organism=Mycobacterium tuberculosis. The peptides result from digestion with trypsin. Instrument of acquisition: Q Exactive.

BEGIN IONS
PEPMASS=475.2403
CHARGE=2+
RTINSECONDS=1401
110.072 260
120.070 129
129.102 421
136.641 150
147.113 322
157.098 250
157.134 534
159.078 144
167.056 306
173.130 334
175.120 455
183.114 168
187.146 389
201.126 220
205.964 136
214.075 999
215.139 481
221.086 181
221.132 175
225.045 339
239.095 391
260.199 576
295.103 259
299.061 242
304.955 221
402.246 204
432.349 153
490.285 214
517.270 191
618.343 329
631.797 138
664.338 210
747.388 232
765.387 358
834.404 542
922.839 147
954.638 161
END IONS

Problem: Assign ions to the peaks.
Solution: {"y1": 175.120, "y3": 402.246, "y4": 517.270, "y5": 664.338, "y6": 765.387, "y6-H2O": 747.388, "a2": 157.098}

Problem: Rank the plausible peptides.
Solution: SPTFDVQR (very strong, 99%)

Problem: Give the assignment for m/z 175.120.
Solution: It is y1 at m/z 175.120: the last residue (R), charge 1+.

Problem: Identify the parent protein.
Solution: HTH-type transcriptional regulator Rv3575c (Rv3575c, P96857), residues 214 to 221.

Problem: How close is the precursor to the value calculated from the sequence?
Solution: Since the calculated m/z is 475.2405, the error works out to -0.5 ppm.

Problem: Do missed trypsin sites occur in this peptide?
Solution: None.